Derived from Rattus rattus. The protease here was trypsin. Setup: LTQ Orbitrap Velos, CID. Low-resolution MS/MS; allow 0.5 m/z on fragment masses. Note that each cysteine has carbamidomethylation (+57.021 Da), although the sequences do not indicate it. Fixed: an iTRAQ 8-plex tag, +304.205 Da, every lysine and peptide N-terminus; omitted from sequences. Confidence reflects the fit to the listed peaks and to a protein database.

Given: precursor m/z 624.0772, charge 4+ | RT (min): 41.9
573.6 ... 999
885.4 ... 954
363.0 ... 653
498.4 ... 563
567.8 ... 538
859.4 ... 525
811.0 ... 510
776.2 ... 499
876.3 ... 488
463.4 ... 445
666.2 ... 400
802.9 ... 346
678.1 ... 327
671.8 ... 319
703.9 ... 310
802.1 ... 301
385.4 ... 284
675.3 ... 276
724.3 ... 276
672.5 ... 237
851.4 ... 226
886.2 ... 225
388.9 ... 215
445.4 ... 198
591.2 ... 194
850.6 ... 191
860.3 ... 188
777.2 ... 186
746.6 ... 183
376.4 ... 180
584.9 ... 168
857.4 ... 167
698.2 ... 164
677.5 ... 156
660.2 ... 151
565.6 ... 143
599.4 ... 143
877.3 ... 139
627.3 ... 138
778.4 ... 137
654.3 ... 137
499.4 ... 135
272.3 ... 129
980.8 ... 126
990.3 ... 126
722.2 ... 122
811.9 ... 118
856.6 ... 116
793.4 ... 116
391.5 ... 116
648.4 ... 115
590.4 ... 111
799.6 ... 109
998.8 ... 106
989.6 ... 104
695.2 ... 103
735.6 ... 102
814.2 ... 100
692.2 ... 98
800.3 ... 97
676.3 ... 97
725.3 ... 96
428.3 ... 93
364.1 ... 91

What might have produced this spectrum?
ASPDTPPERVDENGPELLPR, confident

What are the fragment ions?
ion	m/z
y2	272.3
b1	376.4
y3	385.4
b2	463.4
y4	498.4
y4 M+1	499.4
y15 3+	573.6
y5	627.3
b4	675.3
b4 M+1	676.3
b10 2+	678.1
y12 2+	698.2
y6	724.3
y6 M+1	725.3
b11 2+	735.6
b5	776.2
b5 M+1	777.2
y14 2+	811.0
y15 2+	859.4
b14 2+	885.4
b16 2+	998.8

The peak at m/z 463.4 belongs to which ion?
At m/z 463.4: b2, corresponding to the first 2 residues (AS), charge 1+.

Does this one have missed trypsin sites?
1: after R9.